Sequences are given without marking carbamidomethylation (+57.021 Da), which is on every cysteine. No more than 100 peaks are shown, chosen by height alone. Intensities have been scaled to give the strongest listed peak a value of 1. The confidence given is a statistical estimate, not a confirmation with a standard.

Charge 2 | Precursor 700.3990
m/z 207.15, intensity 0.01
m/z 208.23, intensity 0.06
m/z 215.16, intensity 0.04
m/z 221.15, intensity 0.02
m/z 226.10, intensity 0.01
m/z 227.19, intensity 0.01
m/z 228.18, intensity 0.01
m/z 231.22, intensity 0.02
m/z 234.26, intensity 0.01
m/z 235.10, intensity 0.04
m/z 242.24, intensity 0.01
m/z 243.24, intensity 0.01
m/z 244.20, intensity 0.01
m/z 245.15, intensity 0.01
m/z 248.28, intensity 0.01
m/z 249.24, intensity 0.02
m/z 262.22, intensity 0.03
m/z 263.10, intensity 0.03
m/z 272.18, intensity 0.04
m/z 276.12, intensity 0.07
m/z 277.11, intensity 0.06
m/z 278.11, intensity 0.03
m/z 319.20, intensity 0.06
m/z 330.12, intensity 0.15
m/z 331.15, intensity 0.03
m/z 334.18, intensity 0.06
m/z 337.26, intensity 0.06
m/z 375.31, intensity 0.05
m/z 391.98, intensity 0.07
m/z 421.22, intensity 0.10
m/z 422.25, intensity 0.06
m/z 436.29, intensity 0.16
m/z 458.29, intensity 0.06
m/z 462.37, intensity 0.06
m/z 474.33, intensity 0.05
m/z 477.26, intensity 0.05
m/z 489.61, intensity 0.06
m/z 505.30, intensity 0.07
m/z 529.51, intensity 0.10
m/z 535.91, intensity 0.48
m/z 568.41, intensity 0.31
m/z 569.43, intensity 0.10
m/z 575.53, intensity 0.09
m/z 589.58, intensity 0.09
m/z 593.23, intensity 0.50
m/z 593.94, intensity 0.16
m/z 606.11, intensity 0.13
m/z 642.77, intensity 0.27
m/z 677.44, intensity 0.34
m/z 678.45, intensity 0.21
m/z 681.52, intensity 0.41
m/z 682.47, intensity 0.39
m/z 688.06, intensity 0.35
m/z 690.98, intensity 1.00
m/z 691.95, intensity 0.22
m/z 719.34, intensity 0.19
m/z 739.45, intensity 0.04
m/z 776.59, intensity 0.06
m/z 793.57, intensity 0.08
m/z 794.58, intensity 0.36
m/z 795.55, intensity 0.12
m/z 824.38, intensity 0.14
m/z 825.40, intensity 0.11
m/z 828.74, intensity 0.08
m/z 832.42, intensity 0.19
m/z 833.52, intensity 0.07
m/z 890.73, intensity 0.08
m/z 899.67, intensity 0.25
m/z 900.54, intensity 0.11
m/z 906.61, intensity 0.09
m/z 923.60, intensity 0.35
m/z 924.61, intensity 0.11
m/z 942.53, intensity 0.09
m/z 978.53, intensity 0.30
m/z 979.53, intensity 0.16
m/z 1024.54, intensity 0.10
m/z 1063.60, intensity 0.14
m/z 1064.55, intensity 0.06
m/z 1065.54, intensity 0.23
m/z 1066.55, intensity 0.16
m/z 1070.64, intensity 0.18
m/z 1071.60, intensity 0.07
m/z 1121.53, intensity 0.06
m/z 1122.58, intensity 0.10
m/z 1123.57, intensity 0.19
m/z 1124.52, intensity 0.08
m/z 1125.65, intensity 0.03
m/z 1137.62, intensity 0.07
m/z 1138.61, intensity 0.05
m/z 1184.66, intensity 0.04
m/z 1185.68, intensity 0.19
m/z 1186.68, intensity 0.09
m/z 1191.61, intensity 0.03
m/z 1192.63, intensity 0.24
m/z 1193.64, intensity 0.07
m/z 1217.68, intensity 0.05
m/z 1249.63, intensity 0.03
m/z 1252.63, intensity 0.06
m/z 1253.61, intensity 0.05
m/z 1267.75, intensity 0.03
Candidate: DVDFELIK[Label:2H(4)]VEGK[Label:2H(4)]
Confidence in the match: 0.99
Molecular formula: C63H94[2H]8N14O21 | Precursor mass error: -0.8 ppm | Explained intensity: 51% | Backbone bonds with an ion: 10 of 11 | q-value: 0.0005 | Organism: Homo sapiens | Residues the ladder does not order: D1-V2
Assigned peaks: 208.23: y2; 215.16: b2; 319.20: y3-18; 330.12: b3; 337.26: y3; 436.29: y4; 462.37: y8(2+); 477.26: b4; 535.91: y9(2+); 568.41: y5; 569.43: y5 isotope; 593.23: y10(2+); 606.11: b5; 681.52: y6; 690.98: precursor-18(2+); 719.34: b6; 776.59: y7-18; 794.58: y7; 795.55: y7 isotope; 832.42: b7; 833.52: b7 isotope; 906.61: y8-17; 923.60: y8; 924.61: y8 isotope; 1063.60: b9; 1064.55: b9 isotope; 1070.64: y9; 1071.60: y9 isotope; 1185.68: y10; 1186.68: y10 isotope; 1192.63: b10; 1193.64: b10 isotope; 1249.63: b11; 1267.75: y11-17

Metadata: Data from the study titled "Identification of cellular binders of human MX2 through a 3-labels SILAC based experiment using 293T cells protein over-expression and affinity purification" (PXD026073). The biological source of the sample is Homo sapiens. SILAC-labelled 293T cells transfected with tagged constructs; streptavidin affinity purification; pooled samples on SDS-PAGE, in-gel trypsin digestion; nanoLC C18 reversed phase, Orbitrap Velos Pro, data-dependent Top20 CID. The proteins were cleaved with trypsin. These spectra were measured on LTQ Orbitrap Velos. Fragments were measured at unit resolution, so match them within 0.5 m/z.